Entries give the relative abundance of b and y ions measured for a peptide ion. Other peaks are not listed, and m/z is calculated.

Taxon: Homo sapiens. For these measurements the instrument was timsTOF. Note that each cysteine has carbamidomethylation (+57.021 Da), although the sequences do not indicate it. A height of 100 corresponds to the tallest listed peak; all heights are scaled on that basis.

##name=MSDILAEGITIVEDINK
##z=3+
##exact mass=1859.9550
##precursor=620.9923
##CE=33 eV
Peak m/z & height & Annotation \\
489.267 & 66.7 & y4 \\
560.275 & 52.9 & b5 \\
618.309 & 54.0 & y5 \\
631.312 & 90.8 & b6 \\
717.378 & 67.8 & y6 \\
760.355 & 100.0 & b7 \\
817.376 & 80.4 & b8 \\
830.462 & 66.7 & y7 \\
931.509 & 58.6 & y8 \\
1101.615 & 59.8 & y10 \\

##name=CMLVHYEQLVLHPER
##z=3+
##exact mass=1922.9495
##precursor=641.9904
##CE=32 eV
Peak m/z & height & Annotation \\
292.078 & 75.0 & b2 \\
401.214 & 37.3 & y3 \\
504.231 & 65.8 & b4 \\
538.273 & 100.0 & y4 \\
587.773 & 34.2 & b9++ \\
637.307 & 43.9 & b10++ \\
642.341 & 13.8 & y10++ \\
651.357 & 27.5 & y5 \\
710.870 & 31.6 & y11++ \\
750.426 & 27.5 & y6 \\
760.404 & 18.9 & y12++ \\
804.353 & 35.2 & b6 \\
863.510 & 51.5 & y7 \\
875.426 & 45.9 & b14++ \\
1120.611 & 14.8 & y9 \\
1283.674 & 20.9 & y10 \\
1386.691 & 21.4 & b11 \\

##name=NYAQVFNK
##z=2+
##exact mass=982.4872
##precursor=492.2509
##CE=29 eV
Peak m/z & height & Annotation \\
261.156 & 54.2 & y2 \\
278.114 & 63.9 & b2 \\
349.151 & 41.9 & b3 \\
408.224 & 44.5 & y3 \\
477.209 & 26.1 & b4 \\
507.293 & 65.5 & y4 \\
576.278 & 20.0 & b5 \\
635.351 & 37.1 & y5 \\
706.388 & 100.0 & y6 \\
869.452 & 18.7 & y7 \\

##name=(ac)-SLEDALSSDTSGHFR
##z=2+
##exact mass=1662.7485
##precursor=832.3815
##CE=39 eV
Peak m/z & height & Annotation \\
243.134 & 55.3 & b2 \\
372.177 & 86.2 & b3 \\
487.203 & 100.0 & b4 \\
516.268 & 76.3 & y4 \\
558.241 & 42.8 & b5 \\
603.300 & 93.4 & y5 \\
671.325 & 42.8 & b6 \\
704.347 & 27.0 & y6 \\
758.357 & 31.6 & b7 \\
819.374 & 50.0 & y7 \\
906.406 & 80.9 & y8 \\
993.438 & 52.0 & y9 \\
1061.463 & 50.0 & b10 \\
1106.522 & 40.8 & y10 \\
1177.560 & 27.0 & y11 \\
1292.587 & 24.3 & y12 \\
1342.576 & 48.7 & b13 \\
1421.629 & 46.0 & y13 \\

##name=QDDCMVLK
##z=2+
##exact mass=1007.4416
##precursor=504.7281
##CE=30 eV
Peak m/z & height & Annotation \\
260.197 & 100.0 & y2 \\
359.120 & 42.5 & b3 \\
359.265 & 56.5 & y3 \\
490.306 & 100.0 & y4 \\
519.150 & 38.9 & b4 \\
650.191 & 40.9 & b5 \\
650.336 & 49.7 & y5 \\
749.259 & 21.2 & b6 \\
765.363 & 86.0 & y6 \\
880.390 & 58.5 & y7 \\

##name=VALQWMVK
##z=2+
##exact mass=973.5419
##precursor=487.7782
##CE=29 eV
Peak m/z & height & Annotation \\
246.181 & 16.9 & y2 \\
377.222 & 14.8 & y3 \\
412.255 & 13.6 & b4 \\
563.301 & 25.8 & y4 \\
598.335 & 11.0 & b5 \\
691.360 & 26.0 & y5 \\
729.375 & 18.9 & b6 \\
804.444 & 100.0 & y6 \\
828.444 & 13.8 & b7 \\
875.481 & 64.9 & y7 \\

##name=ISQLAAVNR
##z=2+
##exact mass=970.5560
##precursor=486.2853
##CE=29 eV
Peak m/z & height & Annotation \\
201.123 & 20.2 & b2 \\
289.162 & 30.7 & y2 \\
329.182 & 20.7 & b3 \\
388.230 & 38.9 & y3 \\
442.266 & 13.2 & b4 \\
459.267 & 46.9 & y4 \\
513.303 & 12.0 & b5 \\
530.305 & 100.0 & y5 \\
643.389 & 42.4 & y6 \\
771.447 & 24.9 & y7 \\
858.479 & 74.3 & y8 \\

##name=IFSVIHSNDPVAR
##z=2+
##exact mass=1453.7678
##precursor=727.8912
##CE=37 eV
Peak m/z & height & Annotation \\
261.160 & 47.4 & b2 \\
348.192 & 13.0 & b3 \\
442.277 & 100.0 & y4 \\
447.260 & 47.0 & b4 \\
557.304 & 21.1 & y5 \\
560.344 & 9.6 & b5 \\
671.347 & 40.0 & y6 \\
697.403 & 18.9 & b6 \\
758.379 & 40.4 & y7 \\
784.435 & 18.2 & b7 \\
895.438 & 75.2 & y8 \\
1008.522 & 17.0 & y9 \\
1013.505 & 27.4 & b9 \\
1107.591 & 26.3 & y10 \\
1110.558 & 17.8 & b10 \\
1194.623 & 10.4 & y11 \\
1209.626 & 28.5 & b11 \\

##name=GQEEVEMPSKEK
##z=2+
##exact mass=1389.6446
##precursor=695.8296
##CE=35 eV
Peak m/z & height & Annotation \\
315.130 & 65.0 & b3 \\
444.173 & 100.0 & b4 \\
491.282 & 90.4 & y4 \\
543.241 & 78.3 & b5 \\
588.335 & 74.7 & y5 \\
672.284 & 67.5 & b6 \\
719.376 & 61.4 & y6 \\
848.418 & 50.6 & y7 \\
947.487 & 79.5 & y8 \\
1076.529 & 80.7 & y9 \\
1205.572 & 73.5 & y10 \\
1244.546 & 83.2 & b11 \\

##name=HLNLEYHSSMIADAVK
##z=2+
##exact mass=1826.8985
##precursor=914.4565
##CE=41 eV
Peak m/z & height & Annotation \\
317.218 & 78.5 & y3 \\
478.277 & 39.3 & b4 \\
607.320 & 66.7 & b5 \\
747.407 & 68.9 & y7 \\
907.442 & 100.0 & b7 \\
921.471 & 96.3 & y9 \\
1058.530 & 54.1 & y10 \\
1221.593 & 31.9 & y11 \\

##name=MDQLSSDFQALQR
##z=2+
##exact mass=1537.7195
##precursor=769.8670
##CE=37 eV
Peak m/z & height & Annotation \\
247.075 & 10.3 & b2 \\
303.178 & 33.5 & y2 \\
375.133 & 100.0 & b3 \\
416.262 & 21.9 & y3 \\
487.299 & 15.3 & y4 \\
488.217 & 6.3 & b4 \\
575.249 & 7.0 & b5 \\
615.357 & 10.1 & y5 \\
662.281 & 9.4 & b6 \\
762.426 & 9.8 & y6 \\
777.308 & 15.4 & b7 \\
877.453 & 20.9 & y7 \\
924.377 & 11.6 & b8 \\
964.485 & 11.8 & y8 \\
1051.517 & 42.3 & y9 \\
1052.435 & 4.5 & b9 \\
1123.472 & 6.5 & b10 \\
1164.601 & 20.5 & y10 \\
1292.659 & 11.0 & y11 \\
1407.686 & 8.1 & y12 \\